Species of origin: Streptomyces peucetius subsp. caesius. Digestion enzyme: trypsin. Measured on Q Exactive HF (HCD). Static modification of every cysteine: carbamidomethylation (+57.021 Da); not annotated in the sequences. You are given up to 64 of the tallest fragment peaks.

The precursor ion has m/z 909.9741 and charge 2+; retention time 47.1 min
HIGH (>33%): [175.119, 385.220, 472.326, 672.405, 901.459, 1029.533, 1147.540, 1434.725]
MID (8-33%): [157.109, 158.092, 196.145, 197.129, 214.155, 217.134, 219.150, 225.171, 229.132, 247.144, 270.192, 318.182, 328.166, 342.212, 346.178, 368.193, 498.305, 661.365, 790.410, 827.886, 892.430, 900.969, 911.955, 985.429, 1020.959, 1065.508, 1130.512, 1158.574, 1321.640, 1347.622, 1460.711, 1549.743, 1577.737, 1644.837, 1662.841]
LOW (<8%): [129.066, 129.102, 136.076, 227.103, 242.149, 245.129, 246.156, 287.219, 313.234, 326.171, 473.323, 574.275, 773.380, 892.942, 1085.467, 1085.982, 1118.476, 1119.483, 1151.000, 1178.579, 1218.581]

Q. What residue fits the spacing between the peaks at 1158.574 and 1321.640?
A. The peaks are 163.066 apart, matching tyrosine (Y) with residue mass 163.063.

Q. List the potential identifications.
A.
#1 RIDLYEGANDAELLAR - high, 99%

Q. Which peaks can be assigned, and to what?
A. 129.066: internal-GA, 136.076: Imm-Y, 157.109: y1-18, 158.092: y1-17, 175.119: y1, 229.132: y2-17, 246.156: y2, 270.192: b2, 342.212: y3-17, 368.193: b3-17, 385.220: b3, 472.326: y4, 498.305: b4, 574.275: b10^2, 661.365: b5, 672.405: y6, 773.380: b6-17, 790.410: b6, 900.969: precursor-18^2, 1029.533: y10, 1130.512: b10-17, 1147.540: b10, 1158.574: y11, 1218.581: b11, 1321.640: y12, 1347.622: b12, 1434.725: y13, 1460.711: b13, 1549.743: y14, 1644.837: b15, 1662.841: y15

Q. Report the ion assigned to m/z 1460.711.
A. The ion at m/z 1460.711 is b13, corresponding to the first 13 residues (RIDLYEGANDAEL), charge 1+.

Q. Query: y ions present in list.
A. y1, y2, y4, y6, y10, y11, y12, y13, y14 and y15.

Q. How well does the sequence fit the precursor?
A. The mass error is +3.6 ppm, as the calculated m/z is 909.9709.

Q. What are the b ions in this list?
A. b2, b3, b4, b5, b6, b10, b11, b12, b13 and b15.